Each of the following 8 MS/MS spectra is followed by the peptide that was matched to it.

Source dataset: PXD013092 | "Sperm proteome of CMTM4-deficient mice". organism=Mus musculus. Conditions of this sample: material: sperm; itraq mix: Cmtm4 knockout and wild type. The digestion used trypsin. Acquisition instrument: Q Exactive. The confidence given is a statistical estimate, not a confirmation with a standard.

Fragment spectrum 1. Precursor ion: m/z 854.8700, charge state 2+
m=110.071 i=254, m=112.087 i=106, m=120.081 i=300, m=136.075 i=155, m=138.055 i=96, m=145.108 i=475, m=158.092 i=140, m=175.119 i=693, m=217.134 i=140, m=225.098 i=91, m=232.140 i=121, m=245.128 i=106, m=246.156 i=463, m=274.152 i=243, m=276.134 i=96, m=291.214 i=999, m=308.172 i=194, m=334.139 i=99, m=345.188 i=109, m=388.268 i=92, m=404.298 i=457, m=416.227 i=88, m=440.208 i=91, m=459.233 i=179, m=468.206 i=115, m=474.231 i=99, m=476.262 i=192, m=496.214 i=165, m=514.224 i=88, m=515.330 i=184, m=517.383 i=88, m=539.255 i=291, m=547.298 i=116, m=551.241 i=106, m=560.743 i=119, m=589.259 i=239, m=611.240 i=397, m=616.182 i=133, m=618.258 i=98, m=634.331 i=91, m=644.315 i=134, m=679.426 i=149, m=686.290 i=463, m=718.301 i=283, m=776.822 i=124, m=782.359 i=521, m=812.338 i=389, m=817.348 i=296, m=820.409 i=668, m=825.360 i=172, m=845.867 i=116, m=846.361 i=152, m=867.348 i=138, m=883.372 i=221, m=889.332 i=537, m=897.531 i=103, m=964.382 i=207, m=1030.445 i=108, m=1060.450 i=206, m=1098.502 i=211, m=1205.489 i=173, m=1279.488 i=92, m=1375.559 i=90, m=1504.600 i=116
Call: (+144.10)-EAEDYDWSAPFGR, carrying a sodium ion in place of a proton (+21.982 Da) at an undetermined site (90%)
Source protein: L-amino-acid oxidase (Il4i1, O09046); Protein's organism: Mus musculus; Precursor neutral mass: 1707.725 Da
Assigned peaks:
  175.12 y1
  820.41 y7
  889.33 b6
  145.11 tag ion
  246.16 a1
  611.24 b4
  120.08 immonium F
  718.30 y12++
  274.15 b1
  1098.50 y9
  476.26 y4
  459.23 y4-NH3
  496.21 b3
  136.08 immonium Y
  846.36 precursor-NH3++
  158.09 y1-NH3
  232.14 y2
  845.87 precursor-H2O++
  547.30 y5
  345.19 b2
  112.09 immonium R-NH3
  634.33 y6

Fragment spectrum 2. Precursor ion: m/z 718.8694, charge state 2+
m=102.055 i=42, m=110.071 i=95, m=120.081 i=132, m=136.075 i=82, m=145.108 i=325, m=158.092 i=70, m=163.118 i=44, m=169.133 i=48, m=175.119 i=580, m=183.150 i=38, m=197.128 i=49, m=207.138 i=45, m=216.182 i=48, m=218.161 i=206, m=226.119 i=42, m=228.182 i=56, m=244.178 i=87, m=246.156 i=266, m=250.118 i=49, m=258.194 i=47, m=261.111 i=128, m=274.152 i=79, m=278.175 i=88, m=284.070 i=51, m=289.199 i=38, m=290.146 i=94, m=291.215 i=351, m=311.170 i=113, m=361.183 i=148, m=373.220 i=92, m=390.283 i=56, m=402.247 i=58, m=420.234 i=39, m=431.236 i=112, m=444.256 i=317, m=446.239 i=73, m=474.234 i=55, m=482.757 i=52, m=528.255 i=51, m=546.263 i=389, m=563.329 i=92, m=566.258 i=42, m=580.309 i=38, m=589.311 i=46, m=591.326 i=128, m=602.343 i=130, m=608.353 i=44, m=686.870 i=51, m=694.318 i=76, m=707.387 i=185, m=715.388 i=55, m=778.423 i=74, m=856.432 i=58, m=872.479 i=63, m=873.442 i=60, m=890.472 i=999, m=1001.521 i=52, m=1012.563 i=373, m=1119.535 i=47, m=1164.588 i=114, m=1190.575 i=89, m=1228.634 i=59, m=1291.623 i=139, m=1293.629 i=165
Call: (+144.10)-TANDPVNYLER isolated at M+1 (99%)
Chemical formula: C59[13C]3H98N17[15N]O21; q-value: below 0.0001; Source protein: Interferon-induced very large GTPase 1 (Gvin1, Q80SU7); Protein's organism: Mus musculus; Precursor neutral mass: 1435.724 Da (M+1 peak); Order taken from the database: P5-N7, Y8-E10
Assigned peaks:
  890.47 y7
  175.12 y1
  546.26 b4
  145.11 tag ion
  246.16 b1
  218.16 a1
  311.17 int. PVN
  431.24 b3
  1190.58 y10
  136.08 immonium Y
  158.09 y1-NH3
  873.44 y7-NH3
  856.43 b7
  474.23 int. PVNY
  528.26 b4-H2O
  1119.54 y9
  102.06 immonium E
  289.20 a2
  580.31 y4

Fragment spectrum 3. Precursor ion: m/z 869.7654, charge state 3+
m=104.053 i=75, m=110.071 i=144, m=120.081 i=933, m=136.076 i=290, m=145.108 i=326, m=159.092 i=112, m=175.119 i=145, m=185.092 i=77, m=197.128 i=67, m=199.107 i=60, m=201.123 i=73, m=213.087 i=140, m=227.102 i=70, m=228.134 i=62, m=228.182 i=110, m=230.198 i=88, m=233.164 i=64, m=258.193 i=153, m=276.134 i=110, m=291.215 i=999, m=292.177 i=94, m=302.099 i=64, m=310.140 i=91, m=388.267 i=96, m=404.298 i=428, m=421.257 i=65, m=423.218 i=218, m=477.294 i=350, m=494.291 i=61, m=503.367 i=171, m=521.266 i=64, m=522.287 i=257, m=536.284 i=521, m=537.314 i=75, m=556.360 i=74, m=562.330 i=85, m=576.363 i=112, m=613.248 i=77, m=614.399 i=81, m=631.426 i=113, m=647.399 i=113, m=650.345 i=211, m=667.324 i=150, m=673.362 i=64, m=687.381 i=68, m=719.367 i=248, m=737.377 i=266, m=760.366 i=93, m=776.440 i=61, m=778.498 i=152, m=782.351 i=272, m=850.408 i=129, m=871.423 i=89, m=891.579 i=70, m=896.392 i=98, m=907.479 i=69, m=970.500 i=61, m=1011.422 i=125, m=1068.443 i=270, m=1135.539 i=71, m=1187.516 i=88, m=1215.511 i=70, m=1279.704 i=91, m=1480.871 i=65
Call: (+144.10)-IYDMDNDGFISN(+0.98)GELFQVLK(+144.10) (90%)
Chemical formula: C112[13C]6H179N25[15N]2O37S; Precursor error: -2.8 ppm; Source protein: Calcineurin subunit B type 2 (Ppp3r2, Q63811); Protein's organism: Mus musculus; Precursor neutral mass: 2606.274 Da; Order taken from the database: S11-E14
Assigned peaks:
  291.22 y1
  120.08 immonium F
  536.28 b3
  404.30 y2
  145.11 tag ion
  136.08 immonium Y
  782.35 b5
  1068.44 b8
  503.37 y3
  258.19 b1
  778.50 y5
  667.32 b4
  1011.42 b7
  631.43 y4
  276.13 int. FQ
  896.39 b6
  1279.70 y10
  230.20 a1
  1187.52 a9
  614.40 y4-NH3
  104.05 immonium M
  201.12 int. IS
  1215.51 b9
  891.58 y6
  421.26 b2
  302.10 int. N(+0.98)GE
  228.13 int. QV

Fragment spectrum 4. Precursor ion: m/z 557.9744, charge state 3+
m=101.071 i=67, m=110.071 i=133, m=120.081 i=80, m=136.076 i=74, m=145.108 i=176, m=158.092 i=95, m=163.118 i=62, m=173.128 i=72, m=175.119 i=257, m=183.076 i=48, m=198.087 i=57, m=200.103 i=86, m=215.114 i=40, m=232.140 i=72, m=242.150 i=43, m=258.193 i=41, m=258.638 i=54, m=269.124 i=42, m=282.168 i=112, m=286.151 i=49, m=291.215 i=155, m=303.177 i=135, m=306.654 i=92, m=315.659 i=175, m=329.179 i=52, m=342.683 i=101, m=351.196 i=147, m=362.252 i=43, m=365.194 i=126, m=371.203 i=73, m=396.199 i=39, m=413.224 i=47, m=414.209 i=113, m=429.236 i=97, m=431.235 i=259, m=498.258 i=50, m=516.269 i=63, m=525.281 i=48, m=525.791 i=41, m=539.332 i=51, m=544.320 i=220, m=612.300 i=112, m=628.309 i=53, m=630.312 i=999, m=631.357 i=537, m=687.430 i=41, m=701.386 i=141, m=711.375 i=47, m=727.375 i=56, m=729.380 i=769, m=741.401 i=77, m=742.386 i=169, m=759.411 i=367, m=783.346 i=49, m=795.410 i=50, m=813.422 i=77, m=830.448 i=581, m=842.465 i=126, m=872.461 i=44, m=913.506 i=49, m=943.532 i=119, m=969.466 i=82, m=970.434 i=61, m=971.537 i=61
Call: (+144.10)-HFSNVLAQSIQAGR (99%)
Chemical formula: C70[13C]3H118N23[15N]O21; Precursor error: +2.3 ppm; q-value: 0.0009; Source protein: Mitochondrial pyruvate carrier (Gm4984, A0ABJ3HKL2); Protein's organism: Mus musculus; Precursor neutral mass: 1670.901 Da; Order taken from the database: none
Assigned peaks:
  630.31 b4
  729.38 b5
  830.45 y8
  631.36 y6
  759.41 y7
  431.24 y4
  175.12 y1
  544.32 y5
  145.11 tag ion
  315.66 b4++
  742.39 y7-NH3
  701.39 a5
  303.18 y3
  110.07 immonium H
  365.19 b5++
  842.47 b6
  943.53 y9
  414.21 y4-NH3
  612.30 b4-H2O
  282.17 b1
  429.24 b2
  158.09 y1-NH3
  306.65 b4-H2O++
  200.10 int. AQ
  120.08 immonium F
  741.40 y7-H2O
  813.42 y8-NH3
  371.20 y7-H2O++
  232.14 y2
  101.07 immonium Q
  516.27 b3
  258.64 b3++
  498.26 b3-H2O
  913.51 b7
  286.15 y3-NH3
  711.38 b5-H2O
  413.22 b6-NH3++
  242.15 int. IQ
  215.11 y2-NH3

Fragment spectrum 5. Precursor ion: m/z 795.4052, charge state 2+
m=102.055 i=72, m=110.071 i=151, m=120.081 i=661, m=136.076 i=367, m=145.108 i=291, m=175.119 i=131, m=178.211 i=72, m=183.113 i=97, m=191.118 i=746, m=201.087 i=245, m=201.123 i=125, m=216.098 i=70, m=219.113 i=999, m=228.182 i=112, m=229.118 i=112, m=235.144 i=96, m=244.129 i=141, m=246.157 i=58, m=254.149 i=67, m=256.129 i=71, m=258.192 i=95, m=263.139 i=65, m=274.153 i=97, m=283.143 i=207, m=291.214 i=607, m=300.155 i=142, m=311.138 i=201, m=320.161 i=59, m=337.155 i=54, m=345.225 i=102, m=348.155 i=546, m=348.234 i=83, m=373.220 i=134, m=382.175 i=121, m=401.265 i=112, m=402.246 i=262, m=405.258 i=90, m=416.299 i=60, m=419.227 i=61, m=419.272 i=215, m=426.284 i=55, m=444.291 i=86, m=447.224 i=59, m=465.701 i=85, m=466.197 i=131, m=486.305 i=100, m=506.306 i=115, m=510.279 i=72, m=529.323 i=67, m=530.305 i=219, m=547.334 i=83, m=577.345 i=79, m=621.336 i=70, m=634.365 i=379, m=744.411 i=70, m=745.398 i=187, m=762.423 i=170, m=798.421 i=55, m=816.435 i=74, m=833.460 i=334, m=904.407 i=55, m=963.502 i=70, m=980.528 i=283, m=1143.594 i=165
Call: FAEVYFAQSQQK(+144.10) (99%)
Chemical formula: C71[13C]3H108N17[15N]O21; Precursor error: -3.1 ppm; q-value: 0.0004; Source protein: Malectin (Mlec, Q6ZQI3); Protein's organism: Mus musculus; Precursor neutral mass: 1588.796 Da; Order taken from the database: F1-A2
Assigned peaks:
  219.11 b2
  191.12 a2
  120.08 immonium F
  291.21 y1
  348.16 b3
  634.37 y4
  136.08 immonium Y
  833.46 y6
  145.11 tag ion
  980.53 y7
  402.25 y2-NH3
  201.09 int. AE
  530.31 y3-NH3
  419.27 y2
  283.14 int. YF-CO
  311.14 int. YF
  745.40 y5-NH3
  762.42 y5
  1143.59 y8
  300.16 int. AEV
  201.12 int. EV-CO
  382.18 int. YFA
  229.12 int. EV
  401.27 y2-H2O
  235.14 int. VY-CO
  547.33 y3
  816.44 y6-NH3
  102.06 immonium E
  216.10 int. QS
  963.50 y7-NH3
  744.41 y5-H2O
  529.32 y3-H2O
  263.14 int. VY
  419.23 a4
  320.16 a3
  447.22 b4

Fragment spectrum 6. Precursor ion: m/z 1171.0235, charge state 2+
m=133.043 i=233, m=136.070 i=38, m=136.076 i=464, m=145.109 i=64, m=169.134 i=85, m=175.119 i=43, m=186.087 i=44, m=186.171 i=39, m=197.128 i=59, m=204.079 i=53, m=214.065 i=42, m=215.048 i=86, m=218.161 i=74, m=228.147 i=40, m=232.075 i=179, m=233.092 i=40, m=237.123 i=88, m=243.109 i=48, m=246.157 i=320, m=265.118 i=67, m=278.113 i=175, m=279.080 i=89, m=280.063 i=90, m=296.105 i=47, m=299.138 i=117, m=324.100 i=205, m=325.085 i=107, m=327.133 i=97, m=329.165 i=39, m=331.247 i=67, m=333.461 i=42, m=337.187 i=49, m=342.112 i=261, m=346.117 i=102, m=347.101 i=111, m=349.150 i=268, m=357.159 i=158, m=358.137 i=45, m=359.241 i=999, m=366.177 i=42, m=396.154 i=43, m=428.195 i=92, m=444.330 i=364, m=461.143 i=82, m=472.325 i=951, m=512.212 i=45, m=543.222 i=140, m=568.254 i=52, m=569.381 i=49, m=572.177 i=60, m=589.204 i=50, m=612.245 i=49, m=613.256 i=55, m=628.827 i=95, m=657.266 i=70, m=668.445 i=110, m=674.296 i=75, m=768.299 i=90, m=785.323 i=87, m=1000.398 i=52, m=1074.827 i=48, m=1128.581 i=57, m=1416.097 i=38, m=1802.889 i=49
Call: (+144.10)-TLIPVC(+57.02)ADNQMTYYNAC(+57.02)Y (85%)
Chemical formula: C99[13C]3H153N24[15N]O32S3; Precursor error: -0.9 ppm; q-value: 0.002; Source protein: Serine protease inhibitor Kazal-type 11 (Spink11, Q09TK7); Protein's organism: Mus musculus; Precursor neutral mass: 2340.032 Da; Order taken from the database: C6-N9, Q10-A16, C17-Y18
Assigned peaks:
  359.24 b2
  472.33 b3
  136.08 immonium Y
  444.33 a3
  246.16 b1
  349.15 int. YNA
  342.11 y2
  133.04 immonium C(cam)
  324.10 y2-H2O
  232.08 int. C(+57.02)A
  278.11 int. YN
  357.16 int. PVC(+57.02)
  543.22 int. PVC(+57.02)AD
  299.14 int. YY-CO
  347.10 int. C(+57.02)AD
  668.45 b5
  346.12 int. NAC(+57.02)
  327.13 int. YY
  428.20 int. PVC(+57.02)A
  237.12 int. TY-CO
  169.13 int. PV-CO
  461.14 int. C(+57.02)ADN
  218.16 a1
  657.27 int. PVC(+57.02)ADN
  331.25 a2
  265.12 int. TY
  145.11 tag ion
  197.13 int. PV
  1128.58 b9
  204.08 int. C(+57.02)A-CO
  569.38 b4
  243.11 int. NQ
  358.14 int. DNQ
  512.21 int. YYNA
  186.09 int. NA

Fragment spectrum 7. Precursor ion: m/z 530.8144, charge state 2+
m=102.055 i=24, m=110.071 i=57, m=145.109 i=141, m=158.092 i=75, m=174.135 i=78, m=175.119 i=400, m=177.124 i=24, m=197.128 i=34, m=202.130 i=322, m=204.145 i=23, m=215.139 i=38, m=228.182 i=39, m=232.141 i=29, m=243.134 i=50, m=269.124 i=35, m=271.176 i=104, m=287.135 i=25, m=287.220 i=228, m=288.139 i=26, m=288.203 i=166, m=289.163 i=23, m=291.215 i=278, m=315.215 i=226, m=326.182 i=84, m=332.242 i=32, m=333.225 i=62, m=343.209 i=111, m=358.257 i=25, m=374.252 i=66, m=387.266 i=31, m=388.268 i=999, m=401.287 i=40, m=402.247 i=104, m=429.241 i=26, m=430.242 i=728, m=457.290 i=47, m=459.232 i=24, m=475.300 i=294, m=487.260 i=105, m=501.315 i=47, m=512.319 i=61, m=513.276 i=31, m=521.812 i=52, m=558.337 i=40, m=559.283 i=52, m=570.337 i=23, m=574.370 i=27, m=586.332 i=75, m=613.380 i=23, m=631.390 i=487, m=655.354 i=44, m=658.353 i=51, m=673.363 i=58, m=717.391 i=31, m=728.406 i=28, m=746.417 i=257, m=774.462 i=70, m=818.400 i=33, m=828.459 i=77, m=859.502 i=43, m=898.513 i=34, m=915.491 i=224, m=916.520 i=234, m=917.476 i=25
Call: (+144.10)-GIN(+0.98)GVSPK(+144.10) (99%)
Chemical formula: C41[13C]6H81N11[15N]2O14; Precursor error: -2.4 ppm; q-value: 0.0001; Source protein: Large ribosomal subunit protein uL30 (Rpl7, P14148); Protein's organism: Mus musculus; Precursor neutral mass: 1059.614 Da; Order taken from the database: none
Assigned peaks:
  388.27 y2
  430.24 b3
  631.39 y5
  202.13 b1
  475.30 y3
  291.22 y1
  746.42 y6
  287.22 a2
  315.22 b2
  145.11 tag ion
  487.26 b4
  402.25 a3
  174.14 a1
  586.33 b5
  673.36 b6
  521.81 precursor-H2O++
  457.29 y3-H2O
  655.35 b6-H2O
  859.50 y7
  558.34 a5
  728.41 y6-H2O
  574.37 y4
  613.38 y5-H2O

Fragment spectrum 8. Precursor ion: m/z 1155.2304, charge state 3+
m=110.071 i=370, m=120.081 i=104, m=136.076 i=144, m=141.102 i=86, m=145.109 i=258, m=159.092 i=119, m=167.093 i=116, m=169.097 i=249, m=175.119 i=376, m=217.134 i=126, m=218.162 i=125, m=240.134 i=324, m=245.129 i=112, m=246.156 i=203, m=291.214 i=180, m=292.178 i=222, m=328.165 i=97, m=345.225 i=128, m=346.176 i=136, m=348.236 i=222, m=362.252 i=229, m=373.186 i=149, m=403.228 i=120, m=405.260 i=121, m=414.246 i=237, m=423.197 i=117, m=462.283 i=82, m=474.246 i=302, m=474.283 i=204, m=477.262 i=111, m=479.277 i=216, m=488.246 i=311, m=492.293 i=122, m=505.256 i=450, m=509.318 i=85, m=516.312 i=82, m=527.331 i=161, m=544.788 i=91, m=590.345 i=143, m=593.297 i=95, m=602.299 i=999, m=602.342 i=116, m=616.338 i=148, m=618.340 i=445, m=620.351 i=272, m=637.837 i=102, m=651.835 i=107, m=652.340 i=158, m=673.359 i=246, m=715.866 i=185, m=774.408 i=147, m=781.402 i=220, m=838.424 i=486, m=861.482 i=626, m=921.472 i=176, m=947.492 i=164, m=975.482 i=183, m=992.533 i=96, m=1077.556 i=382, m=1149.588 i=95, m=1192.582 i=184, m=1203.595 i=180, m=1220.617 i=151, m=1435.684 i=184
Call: (+144.10)-TVC(+57.02)IYGHLDVQPAALEDGWDSEPFTLVER isolated at M+2 (99%)
Chemical formula: C152[13C]3H233N38[15N]O49S; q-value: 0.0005; Source protein: Cytosolic non-specific dipeptidase (Cndp2, Q9D1A2); Protein's organism: Mus musculus; Precursor neutral mass: 3462.669 Da (M+2 peak); Order taken from the database: P12-D17, G18-W19, S21-E22, P23-T25, V27-E28
Assigned peaks:
  602.30 b9++
  861.48 y7
  838.42 b6
  505.26 b3
  618.34 b4
  1077.56 y9
  175.12 y1
  110.07 immonium H
  240.13 int. PAA
  488.25 b7++
  145.11 tag ion
  169.10 int. PA
  781.40 b5
  246.16 b1
  715.87 b11++
  1192.58 y10
  1435.68 y12
  975.48 b7
  1203.60 b9
  947.49 b16-H2O++
  652.34 b10++ iso1
  136.08 immonium Y
  590.35 a4
  346.18 int. PFT
  345.23 b2
  217.13 int. PF-CO
  218.16 a1
  403.23 y3
  159.09 immonium W
  423.20 int. GHLD
  245.13 int. PF
  477.26 a3
  651.84 b10++
  120.08 immonium F
  328.17 int. PFT-H2O
  593.30 b9-H2O++
  544.79 b8++
  141.10 int. PA-CO
  516.31 y4